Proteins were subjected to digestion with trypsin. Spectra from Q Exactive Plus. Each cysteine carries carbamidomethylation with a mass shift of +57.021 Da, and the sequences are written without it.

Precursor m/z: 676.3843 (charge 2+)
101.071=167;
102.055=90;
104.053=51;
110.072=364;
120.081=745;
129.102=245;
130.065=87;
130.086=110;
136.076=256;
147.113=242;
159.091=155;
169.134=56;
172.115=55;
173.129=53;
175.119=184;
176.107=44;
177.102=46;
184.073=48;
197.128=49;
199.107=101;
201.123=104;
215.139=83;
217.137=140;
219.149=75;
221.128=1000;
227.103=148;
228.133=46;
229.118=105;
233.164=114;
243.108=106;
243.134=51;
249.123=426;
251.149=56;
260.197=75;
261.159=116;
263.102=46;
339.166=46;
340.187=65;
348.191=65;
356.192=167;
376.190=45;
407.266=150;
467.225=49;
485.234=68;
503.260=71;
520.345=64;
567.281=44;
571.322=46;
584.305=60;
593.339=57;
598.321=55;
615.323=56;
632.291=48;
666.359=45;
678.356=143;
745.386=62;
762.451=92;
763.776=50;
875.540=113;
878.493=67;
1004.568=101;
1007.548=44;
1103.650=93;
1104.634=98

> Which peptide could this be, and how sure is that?
TFVEINQIFIK
Confidence: 0.99

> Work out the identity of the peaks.
y_1 147.113, y_2 260.197, y_3 407.266, y_4 520.345, y_6 762.451, y_7 875.540, y_8 1004.568, y_9 1103.650, b_2 249.123, b_3 348.191, y_1-H2O 129.102, y_1-NH3 130.086, a_2 221.128, int(VE-CO) 201.123, int(EI-CO) 215.139, int(IN) 228.133, int(VE) 229.118, int(IF-CO) 233.164, int(NQ) 243.108, int(EI) 243.134, int(IF) 261.159, int(INQ) 356.192, int(EINQ) 485.234, int(NQIF) 503.260, immonium Q 101.071, immonium E 102.055, immonium F 120.081

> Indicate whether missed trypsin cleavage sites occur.
None were missed.

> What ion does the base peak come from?
m/z 221.128 is a_2: the first 2 residues (TF), charge 1+, minus CO.